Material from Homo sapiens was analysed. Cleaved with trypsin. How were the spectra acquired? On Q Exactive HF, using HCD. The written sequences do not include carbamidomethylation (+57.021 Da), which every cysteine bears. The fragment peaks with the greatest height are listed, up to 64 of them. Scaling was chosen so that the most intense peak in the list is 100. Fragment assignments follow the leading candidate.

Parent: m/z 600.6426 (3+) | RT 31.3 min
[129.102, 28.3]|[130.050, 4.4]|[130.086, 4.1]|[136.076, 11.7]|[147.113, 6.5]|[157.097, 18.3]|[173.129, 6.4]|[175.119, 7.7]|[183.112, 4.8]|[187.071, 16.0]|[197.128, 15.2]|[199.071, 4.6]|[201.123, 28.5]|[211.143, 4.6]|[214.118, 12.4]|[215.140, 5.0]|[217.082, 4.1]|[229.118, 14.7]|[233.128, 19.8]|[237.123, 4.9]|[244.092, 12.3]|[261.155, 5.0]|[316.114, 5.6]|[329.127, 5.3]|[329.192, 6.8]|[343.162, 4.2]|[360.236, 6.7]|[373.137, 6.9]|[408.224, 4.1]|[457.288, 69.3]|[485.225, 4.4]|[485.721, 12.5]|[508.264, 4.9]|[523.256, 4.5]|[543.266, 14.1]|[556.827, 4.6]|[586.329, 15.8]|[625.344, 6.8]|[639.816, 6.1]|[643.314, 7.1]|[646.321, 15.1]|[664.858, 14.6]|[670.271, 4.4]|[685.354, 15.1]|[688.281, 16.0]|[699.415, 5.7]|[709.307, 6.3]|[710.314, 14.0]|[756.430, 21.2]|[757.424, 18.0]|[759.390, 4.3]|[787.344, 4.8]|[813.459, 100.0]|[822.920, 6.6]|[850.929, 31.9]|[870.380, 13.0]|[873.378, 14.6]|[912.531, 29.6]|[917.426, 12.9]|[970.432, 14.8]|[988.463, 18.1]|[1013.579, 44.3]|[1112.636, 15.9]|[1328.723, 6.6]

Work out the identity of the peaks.
147.113: y1, 360.236: y3, 457.288: y4, 586.329: y5, 699.415: y6, 756.430: y7, 813.459: y8, 912.531: y9, 1013.579: y10, 1112.636: y11, 556.827: y11 2+, 1328.723: y13, 664.858: y13 2+, 850.929: y17 2+, 157.097: b2, 214.118: b3, 343.162: b4, 688.281: b7, 787.344: b8, 130.086: y1-NH3, 670.271: b7-H2O, 870.380: b9-H2O, 129.102: a2, 173.129: internal VT-CO, 183.112: internal VT-H2O, 187.071: internal GE, 199.071: internal ES-H2O, 201.123: internal VT, 217.082: internal ES, 229.118: internal EV, 244.092: internal GGE, 316.114: internal GEE, 373.137: internal GGEE

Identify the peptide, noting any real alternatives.
VGGEESEVTVGGLEPGRK, 0.99

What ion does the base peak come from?
m/z 813.459 represents y8, namely the last 8 residues (GGLEPGRK), charge 1+.

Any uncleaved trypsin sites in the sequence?
1 altogether: after R17.